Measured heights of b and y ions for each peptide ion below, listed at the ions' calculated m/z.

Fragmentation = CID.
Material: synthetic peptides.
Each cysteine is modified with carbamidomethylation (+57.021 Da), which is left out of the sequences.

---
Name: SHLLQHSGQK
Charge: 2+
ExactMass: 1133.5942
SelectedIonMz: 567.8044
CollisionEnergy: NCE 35
productMz: [225.0982, 275.1714, 290.1661, 332.1928, 338.1823, 342.6748, 358.6956, 399.2169, 402.2116, 419.2249, 451.2664, 455.7589, 494.7516, 524.2883, 556.2838, 579.3250, 684.3423, 716.3839, 797.4265, 803.4158, 860.4373, 910.5105, 988.4959]
relInt: [58, 3, 2, 12, 77, 3, 5, 5, 4, 29, 29, 15, 33, 55, 76, 18, 29, 24, 89, 22, 9, 100, 14]
ion: ["b2+", "y2+", "b5++", "y3+", "b3+", "y6++", "b6++", "y7++", "b7++", "y4+", "b4+", "y8++", "b9++", "y9++", "y5+", "b5+", "y6+", "b6+", "y7+", "b7+", "b8+", "y8+", "b9+"]

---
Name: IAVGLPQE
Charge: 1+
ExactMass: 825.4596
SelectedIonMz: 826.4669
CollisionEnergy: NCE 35
productMz: [341.2183, 373.1718, 454.3024, 486.2558, 543.2773, 551.3552, 642.3457, 679.4138, 713.3828]
relInt: [2, 100, 7, 3, 5, 2, 19, 9, 1]
ion: ["b4+", "y3+", "b5+", "y4+", "y5+", "b6+", "y6+", "b7+", "y7+"]

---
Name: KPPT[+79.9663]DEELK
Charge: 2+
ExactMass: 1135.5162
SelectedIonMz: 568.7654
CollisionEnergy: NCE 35
productMz: [226.1550, 260.1969, 323.2078, 389.2395, 407.6651, 439.1706, 456.1915, 495.7126, 504.7179, 518.2820, 619.2487, 633.3090, 748.2913, 814.3230, 877.3339, 911.3758, 990.4180, 1008.4285]
relInt: [36, 77, 1, 13, 7, 5, 69, 7, 100, 42, 30, 36, 14, 39, 74, 45, 27, 23]
ion: ["b2+", "y2+", "b3+", "y3+", "y6++", "b7++", "y7++", "b8++", "y8++", "y4+", "b5+", "y5+", "b6+", "y6+", "b7+", "y7+", "b8+", "y8+"]

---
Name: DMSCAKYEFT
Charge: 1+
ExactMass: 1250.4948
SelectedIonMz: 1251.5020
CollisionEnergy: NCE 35
productMz: [494.1374, 565.1745, 687.3348, 693.2695, 758.3719, 856.3328, 918.4026, 985.3754, 1005.4346, 1132.4438, 1136.4751]
relInt: [2, 16, 13, 12, 7, 59, 6, 72, 10, 100, 31]
ion: ["b4+", "b5+", "y5+", "b6+", "y6+", "b7+", "y7+", "b8+", "y8+", "b9+", "y9+"]

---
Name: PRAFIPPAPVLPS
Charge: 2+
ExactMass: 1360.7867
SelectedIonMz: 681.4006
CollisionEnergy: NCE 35
productMz: [203.1026, 316.1867, 425.7503, 472.2667, 474.2767, 512.3079, 523.8109, 580.3530, 585.3508, 628.8793, 632.8743, 777.4505, 850.4934, 1046.6145, 1159.6986]
relInt: [7, 3, 2, 1, 8, 11, 29, 100, 46, 17, 1, 44, 24, 10, 51]
ion: ["y2+", "y3+", "b8++", "b4+", "b9++", "y5+", "b10++", "b11++", "b5+", "b12++", "y12++", "y8+", "b8+", "b10+", "b11+"]

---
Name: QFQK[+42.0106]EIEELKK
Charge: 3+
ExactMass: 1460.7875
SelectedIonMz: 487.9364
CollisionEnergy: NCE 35
productMz: [147.1128, 194.6496, 259.1708, 275.2078, 276.1343, 323.6921, 352.1741, 380.2342, 388.2918, 404.1928, 408.7162, 444.7555, 473.2375, 517.3344, 529.8082, 574.2984, 593.8375, 594.3008, 646.3770, 658.3483, 667.3718, 703.3409, 759.4611, 816.4250, 888.5037, 1187.5942]
relInt: [7, 1, 25, 4, 7, 13, 2, 78, 17, 6, 1, 63, 2, 23, 100, 2, 53, 25, 57, 11, 12, 10, 14, 2, 2, 2]
ion: ["y1+", "y3++", "y4++", "y2+", "b2+", "y5++", "b5++", "y6++", "y3+", "b3+", "b6++", "y7++", "b7++", "y4+", "y8++", "b4+", "y9++", "b9++", "y5+", "b10++", "y10++", "b5+", "y6+", "b6+", "y7+", "b9+"]

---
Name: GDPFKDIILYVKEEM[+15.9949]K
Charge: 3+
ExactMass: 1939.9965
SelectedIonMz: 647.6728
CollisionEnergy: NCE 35
productMz: [390.2020, 471.7337, 528.2757, 581.8108, 584.8177, 680.3284, 698.8732, 762.9207, 773.3828, 779.3968, 836.4550, 884.9813, 886.4669, 942.4601, 999.5510, 1055.5442, 1162.6143]
relInt: [25, 37, 25, 12, 37, 62, 25, 37, 25, 62, 25, 100, 75, 62, 37, 12, 12]
ion: ["y6++", "y7++", "y8++", "b10++", "y9++", "y5+", "y11++", "y12++", "b7+", "y6+", "y13++", "y14++", "b8+", "y7+", "b9+", "y8+", "b10+"]

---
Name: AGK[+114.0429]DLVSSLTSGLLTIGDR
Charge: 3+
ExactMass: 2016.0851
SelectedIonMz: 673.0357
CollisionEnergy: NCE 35
productMz: [243.6190, 290.1459, 300.1610, 337.6952, 347.1674, 371.2037, 460.2514, 466.2640, 486.2307, 493.2693, 516.7878, 543.7931, 561.2991, 573.3299, 587.3091, 599.3148, 615.8199, 616.8459, 660.3619, 674.3832, 698.3832, 709.8961, 728.9039, 766.4381, 779.4278, 785.4152, 787.4672, 823.9516, 835.9698, 844.4887, 864.4805, 872.4472, 921.9940, 931.5208, 945.0206, 973.5313, 985.5313, 1032.5684, 1086.5790, 1173.6110, 1230.6324, 1343.7166]
relInt: [2, 22, 1, 1, 53, 7, 58, 3, 2, 5, 5, 13, 100, 3, 6, 10, 13, 5, 3, 1, 30, 2, 58, 3, 32, 9, 15, 3, 1, 27, 39, 5, 8, 14, 1, 2, 7, 10, 5, 2, 1, 2]
ion: ["b4++", "y2+", "b5++", "y6++", "y3+", "b3+", "y4+", "y9++", "b4+", "b9++", "y10++", "b10++", "y5+", "y11++", "b11++", "b5+", "b12++", "y12++", "y13++", "y6+", "b6+", "y14++", "b14++", "y15++", "b15++", "b7+", "y7+", "y16++", "b16++", "y8+", "b17++", "b8+", "b18++", "y9+", "y17++", "y18++", "b9+", "y10+", "b10+", "b11+", "b12+", "b13+"]

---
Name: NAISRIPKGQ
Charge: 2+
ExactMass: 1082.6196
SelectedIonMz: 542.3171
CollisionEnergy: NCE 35
productMz: [186.0873, 204.0979, 299.1714, 386.2034, 393.2350, 429.2456, 440.7718, 449.7771, 469.2825, 485.2956, 655.3886, 752.4413, 785.4628, 880.5363, 898.5469, 937.5578]
relInt: [12, 19, 25, 75, 12, 100, 19, 50, 50, 19, 75, 25, 69, 44, 25, 25]
ion: ["b2+", "y2+", "b3+", "b4+", "y7++", "y4+", "b8++", "y8++", "b9++", "y9++", "b6+", "b7+", "y7+", "b8+", "y8+", "b9+"]

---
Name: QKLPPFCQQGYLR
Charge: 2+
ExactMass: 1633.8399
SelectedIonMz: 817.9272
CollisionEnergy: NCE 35
productMz: [370.2449, 584.7820, 633.3084, 689.8505, 764.4050, 924.4356, 1168.5568, 1265.6095, 1378.6936]
relInt: [24, 3, 100, 10, 7, 3, 7, 72, 10]
ion: ["b3+", "y9++", "y10++", "y11++", "y6+", "y7+", "y9+", "y10+", "y11+"]

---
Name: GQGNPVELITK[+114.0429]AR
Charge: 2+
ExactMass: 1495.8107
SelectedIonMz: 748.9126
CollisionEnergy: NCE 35
productMz: [243.1088, 246.1561, 357.1517, 408.2585, 454.2045, 472.7798, 488.2939, 522.3140, 553.2729, 570.8404, 589.3416, 626.3382, 627.8619, 656.3726, 661.8568, 682.3155, 702.4257, 720.4019, 795.3995, 815.5098, 908.4836, 944.5524, 1009.5313, 1043.6207, 1140.6736, 1251.6692, 1254.7164, 1311.7379, 1322.7063]
relInt: [2, 13, 11, 2, 3, 3, 28, 3, 10, 30, 76, 3, 14, 25, 3, 20, 50, 69, 12, 43, 16, 46, 7, 8, 100, 13, 4, 6, 7]
ion: ["b3+", "y2+", "b4+", "y6++", "b5+", "y7++", "y3+", "y8++", "b6+", "y9++", "y4+", "b11++", "y10++", "y11++", "b12++", "b7+", "y5+", "y12++", "b8+", "y6+", "b9+", "y7+", "b10+", "y8+", "y9+", "b11+", "y10+", "y11+", "b12+"]

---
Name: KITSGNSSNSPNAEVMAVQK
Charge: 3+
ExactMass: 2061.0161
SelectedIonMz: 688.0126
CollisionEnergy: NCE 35
productMz: [242.1863, 275.1714, 343.2340, 374.2398, 402.7178, 430.2660, 438.2364, 445.2769, 487.2875, 488.7383, 495.2579, 537.2647, 543.7842, 576.3174, 587.3002, 594.2862, 601.3304, 629.8047, 644.3217, 675.3858, 694.3260, 731.3538, 743.8602, 775.3945, 788.3752, 804.4284, 809.3805, 816.8859, 844.8990, 860.4020, 875.4655, 889.4374, 894.4332, 910.9258, 958.4625, 976.4694, 989.5084, 1086.5612, 1173.5933, 1187.5651, 1258.6022]
relInt: [2, 7, 4, 11, 1, 3, 4, 30, 2, 28, 1, 5, 100, 56, 28, 16, 7, 40, 9, 48, 5, 6, 35, 9, 2, 44, 16, 4, 17, 9, 22, 19, 23, 10, 33, 59, 9, 28, 4, 3, 2]
ion: ["b2+", "y2+", "b3+", "y3+", "y7++", "b4+", "y8++", "y4+", "b5+", "b10++", "y9++", "b11++", "y10++", "y5+", "y11++", "b12++", "b6+", "b13++", "y12++", "y6+", "b14++", "y14++", "b15++", "b8+", "y15++", "y7+", "b16++", "y16++", "b17++", "y17++", "y8+", "b9+", "b18++", "y18++", "b19++", "b10+", "y9+", "y10+", "y11+", "b12+", "b13+"]